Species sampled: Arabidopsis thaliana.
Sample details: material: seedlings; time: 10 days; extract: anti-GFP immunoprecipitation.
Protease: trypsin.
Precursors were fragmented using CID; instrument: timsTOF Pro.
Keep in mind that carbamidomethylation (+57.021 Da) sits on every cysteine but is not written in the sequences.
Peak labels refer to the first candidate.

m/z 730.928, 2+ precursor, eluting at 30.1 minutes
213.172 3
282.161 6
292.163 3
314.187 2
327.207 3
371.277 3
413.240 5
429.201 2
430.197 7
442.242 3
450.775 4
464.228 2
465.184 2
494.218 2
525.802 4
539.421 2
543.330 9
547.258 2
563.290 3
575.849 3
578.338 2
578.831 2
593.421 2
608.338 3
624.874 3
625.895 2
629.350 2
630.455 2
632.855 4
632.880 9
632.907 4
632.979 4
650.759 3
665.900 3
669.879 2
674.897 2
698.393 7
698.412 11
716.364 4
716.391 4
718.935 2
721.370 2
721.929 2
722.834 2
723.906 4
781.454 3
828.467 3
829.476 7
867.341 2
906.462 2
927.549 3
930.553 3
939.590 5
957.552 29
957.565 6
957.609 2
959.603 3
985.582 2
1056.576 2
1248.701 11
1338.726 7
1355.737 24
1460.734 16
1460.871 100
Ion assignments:
957.55  y11
543.33  y12^2 +K
1248.70  y13 +Y
721.93  prec-H2O^2
ID: LVYKPASVIASGAGK
Confidence: weak, 60%
Next best: none